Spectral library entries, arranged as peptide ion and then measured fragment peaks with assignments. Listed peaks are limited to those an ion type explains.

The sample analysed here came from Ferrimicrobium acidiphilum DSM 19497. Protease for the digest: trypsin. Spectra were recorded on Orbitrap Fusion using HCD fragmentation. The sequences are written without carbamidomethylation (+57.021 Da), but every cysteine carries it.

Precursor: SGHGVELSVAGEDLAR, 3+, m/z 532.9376
159.076 1 int(GE-CO)
159.112 3 int(SV-CO)
171.112 1 int(VA)
175.118 4 y1+
187.071 2 int(GE)
187.107 2 int(SV)
246.155 5 y2+
282.119 2 b3+
302.100 2 int(GED)
339.140 2 b4+
340.673 2 b7++
359.240 10 y3+
366.187 6 y7++
373.135 1 int(AGED)
375.182 6 b8-H2O++
384.188 5 b8++
410.215 2 a5+
424.717 7 b9-H2O++
433.721 2 b9++
438.211 6 b5+
469.242 2 b10++
474.267 18 y4+
549.237 2 b6-H2O+
567.252 11 b6+
585.304 2 y5-H2O+
603.310 15 y5+
642.320 2 y6-H2O+
652.339 2 a7+
660.331 100 y6+
680.336 14 b7+
713.356 3 y7-H2O+
714.344 2 y7-NH3+
731.368 86 y7+
739.368 2 a8+
749.358 52 b8-H2O+
767.368 38 b8+
830.436 10 y8+
848.426 15 b9-H2O+
866.435 10 b9+
917.469 3 y9+
937.472 3 b10+
Assignment confidence: 99%

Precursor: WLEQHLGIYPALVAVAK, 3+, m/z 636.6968
159.092 22 immonium W
169.097 7 int(PA)
272.176 14 a2+
300.170 6 b2+
384.754 47 y8++
388.256 7 y4+
424.211 8 b7-NH3++
452.287 9 int(PALVA)
466.287 14 y9++
480.754 8 b8-NH3++
487.326 10 y5+
508.258 6 int(LEQH)
551.359 6 int(PALVAV)
600.412 14 y6+
631.017 6 precursor-NH3+++
671.448 18 y7+
694.335 7 b5+
768.501 100 y8+
790.397 57 b6-NH3+
795.961 6 y15-H2O++
804.965 13 y15++
805.464 18 y15++ iso1
807.423 6 b6+
864.440 19 b7+
931.563 22 y9+
960.495 16 b8-NH3+
977.523 37 b8+
1101.672 25 y11+
1140.592 18 b9+
Assignment confidence: 99%

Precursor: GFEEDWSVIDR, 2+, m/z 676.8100
175.119 35 y1+
177.102 95 a2+
205.097 53 b2+
572.310 48 y5-NH3+
589.335 86 y5+
775.415 97 y6+
1019.477 100 y8+
1148.528 90 y9+
Assignment confidence: 99%

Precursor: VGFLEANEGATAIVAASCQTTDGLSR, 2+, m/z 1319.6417
243.133 6 int(LE)
262.151 7 y2+
304.166 8 b3+
432.258 38 y4+
589.335 7 a6+
617.327 9 b6+
714.340 10 b7-NH3+
731.370 7 b7+
749.379 13 y7+
843.390 12 b8-NH3+
860.414 16 b8+
988.483 10 b10+
1037.469 17 y9+
1071.527 11 b11-H2O+
1072.506 8 b11-NH3+
1124.503 45 y10+
1142.543 10 b12-H2O+
1143.541 10 b12-NH3+
1195.536 44 y11+
1266.579 100 y12+
1273.647 7 b13+
1365.641 77 y13+
1478.729 41 y14+
1549.762 33 y15+
1650.808 47 y16+
1721.833 11 y17+
1722.848 15 y17+ iso1
1778.859 34 y18+
1779.874 47 y18+ iso1
1907.900 18 y19+
Assignment confidence: 99%